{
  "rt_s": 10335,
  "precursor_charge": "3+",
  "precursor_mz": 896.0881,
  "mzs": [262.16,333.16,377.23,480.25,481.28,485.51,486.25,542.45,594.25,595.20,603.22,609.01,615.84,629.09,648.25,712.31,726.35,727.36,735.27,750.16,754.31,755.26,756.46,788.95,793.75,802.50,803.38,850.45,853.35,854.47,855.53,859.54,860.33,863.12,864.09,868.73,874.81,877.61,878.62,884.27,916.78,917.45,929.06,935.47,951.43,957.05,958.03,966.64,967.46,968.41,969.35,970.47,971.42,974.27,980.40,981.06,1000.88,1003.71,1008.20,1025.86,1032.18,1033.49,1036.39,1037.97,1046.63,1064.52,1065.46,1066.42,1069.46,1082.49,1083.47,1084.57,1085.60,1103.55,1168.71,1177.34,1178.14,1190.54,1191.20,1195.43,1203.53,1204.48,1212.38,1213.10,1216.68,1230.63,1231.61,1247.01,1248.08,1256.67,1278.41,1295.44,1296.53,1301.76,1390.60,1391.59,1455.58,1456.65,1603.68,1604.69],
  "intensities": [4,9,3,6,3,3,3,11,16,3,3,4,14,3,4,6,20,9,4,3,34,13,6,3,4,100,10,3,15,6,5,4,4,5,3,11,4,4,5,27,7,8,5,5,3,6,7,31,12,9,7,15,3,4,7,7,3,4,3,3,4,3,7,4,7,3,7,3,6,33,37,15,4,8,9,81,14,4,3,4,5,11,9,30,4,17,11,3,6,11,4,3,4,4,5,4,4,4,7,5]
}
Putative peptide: (+229.16)-FTTM(+15.99)PFLFC(+57.02)NVNDVC(+57.02)NFASR selected as M+1, probability 90%
Calculated mass: 2684.2388 Da
Backbone bonds with an ion: 14 of 19
Observed mass: 2685.242 Da (M+1 peak)
Identified fragments: 262.16: y2, 333.16: y3, 377.23: b1, 480.25: y4, 542.45: b7++, 594.25: y5, 595.20: y5 iso1, 615.84: b8++, 648.25: y11++, 726.35: b4, 727.36: b4 iso1, 754.31: y6, 755.26: y6 iso1, 802.50: b11++, 853.35: y7, 854.47: y7 iso1, 859.54: b12++, 966.64: b14++, 968.41: y8, 969.35: y8 iso1, 970.47: b6, 980.40: y16++, 1064.52: y9-H2O, 1082.49: y9, 1083.47: b7, 1084.57: b7 iso1, 1103.55: b16++, 1177.34: b17++, 1212.38: b18++, 1230.63: b8, 1231.61: b8 iso1, 1390.60: b9, 1391.59: b9 iso1, 1455.58: y12, 1456.65: y12 iso1, 1603.68: b11, 1604.69: b11 iso1

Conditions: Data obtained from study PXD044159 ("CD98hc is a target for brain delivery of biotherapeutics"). Material from Homo sapiens was analysed. Digestion: trypsin. Spectra were acquired by CID fragmentation; the instrument was Orbitrap Fusion. Fragment m/z values are accurate only to about 0.5.